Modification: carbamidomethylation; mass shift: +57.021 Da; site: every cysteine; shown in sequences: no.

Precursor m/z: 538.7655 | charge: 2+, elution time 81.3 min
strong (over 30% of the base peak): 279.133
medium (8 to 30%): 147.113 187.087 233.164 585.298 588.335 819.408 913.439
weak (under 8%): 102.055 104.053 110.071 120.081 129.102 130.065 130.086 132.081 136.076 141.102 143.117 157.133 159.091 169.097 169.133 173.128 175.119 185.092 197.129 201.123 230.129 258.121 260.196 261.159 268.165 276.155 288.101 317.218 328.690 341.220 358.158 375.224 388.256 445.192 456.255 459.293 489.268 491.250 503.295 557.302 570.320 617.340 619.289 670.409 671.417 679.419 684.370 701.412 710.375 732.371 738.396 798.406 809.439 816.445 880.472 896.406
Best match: AWSLEDVEK - 99%
Modifications: none
Elemental formula: C48H73N11O17
Mass error: -2.0 ppm
Intensity explained: 19%
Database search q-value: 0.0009
Measured neutral mass: 1075.516 Da
Order not shown by the fragments: A1-W2, E5-D6
Peak assignments: imm E (102.055) | y1-H2O (129.102) | y1-NH3 (130.086) | y1 (147.113) | imm W (159.091) | a2 (230.129) | b2 (258.121) | y2 (276.155) | y3 (375.224) | y5 (619.289) | y6 (732.371) | y7 (819.408)

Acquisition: Peptides were produced with trypsin as the protease. How were the ions fragmented? By HCD.